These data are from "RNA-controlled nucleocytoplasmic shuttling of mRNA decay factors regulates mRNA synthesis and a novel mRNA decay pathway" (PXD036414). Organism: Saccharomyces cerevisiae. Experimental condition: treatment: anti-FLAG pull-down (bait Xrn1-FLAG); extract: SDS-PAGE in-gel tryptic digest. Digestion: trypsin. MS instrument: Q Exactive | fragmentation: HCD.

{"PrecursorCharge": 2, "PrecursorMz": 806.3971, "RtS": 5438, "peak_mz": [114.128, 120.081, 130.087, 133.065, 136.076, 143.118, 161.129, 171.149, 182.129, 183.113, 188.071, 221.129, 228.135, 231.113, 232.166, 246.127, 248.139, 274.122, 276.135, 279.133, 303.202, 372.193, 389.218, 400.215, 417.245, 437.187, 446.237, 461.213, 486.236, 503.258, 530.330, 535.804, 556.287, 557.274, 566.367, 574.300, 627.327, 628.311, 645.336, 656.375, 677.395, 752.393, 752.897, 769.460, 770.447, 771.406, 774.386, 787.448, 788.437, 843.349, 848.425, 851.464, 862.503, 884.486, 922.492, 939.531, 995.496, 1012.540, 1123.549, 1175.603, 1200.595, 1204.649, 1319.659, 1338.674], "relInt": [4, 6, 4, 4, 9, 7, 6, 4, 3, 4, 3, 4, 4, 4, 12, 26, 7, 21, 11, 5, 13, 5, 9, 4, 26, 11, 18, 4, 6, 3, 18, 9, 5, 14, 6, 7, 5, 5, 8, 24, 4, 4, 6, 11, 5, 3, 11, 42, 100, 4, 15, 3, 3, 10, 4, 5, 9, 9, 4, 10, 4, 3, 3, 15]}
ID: C(+57.02)IYYQDLPLPSSR
Assignment confidence: 0.99
Modifications: carbamidomethylation on C1
Molecular formula: C72H110N18O22S
Calculated monoisotopic mass: 1610.7763 Da
Mass error: +2.1 ppm
Matched intensity: 26%
Fragment annotation: 446.237 [y4], 656.375 [y6], 769.460 [y7], 884.486 [y8], 1012.540 [y9], 1175.603 [y10], 1338.674 [y11], 274.122 [b2], 437.187 [b3], 246.127 [a2], 136.076 [imm Y]